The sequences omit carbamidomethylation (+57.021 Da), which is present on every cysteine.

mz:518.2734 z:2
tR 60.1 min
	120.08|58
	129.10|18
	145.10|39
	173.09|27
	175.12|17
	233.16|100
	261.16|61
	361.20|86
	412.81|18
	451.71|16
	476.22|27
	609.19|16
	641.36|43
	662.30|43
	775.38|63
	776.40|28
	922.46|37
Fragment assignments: a2 233.16, y2 361.20, y5 775.38, b2 261.16, Imm-F 120.08, y4 662.30, y6 922.46, y3 476.22, y1 175.12
Peptide call: LFIWDWR
Reliability: 0.99
PTMs: none
Theoretical neutral mass: 1034.5338 Da

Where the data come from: Sample source (organism): Caenorhabditis elegans. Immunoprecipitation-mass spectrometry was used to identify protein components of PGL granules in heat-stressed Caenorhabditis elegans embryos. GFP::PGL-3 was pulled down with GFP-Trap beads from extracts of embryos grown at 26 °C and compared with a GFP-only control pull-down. Experimental condition: material: embryos; treatment: heat stress (26 °C); extract: GFP-Trap immunoprecipitation. Proteolysis: trypsin. How were the spectra acquired? On Orbitrap Exploris 480, using HCD.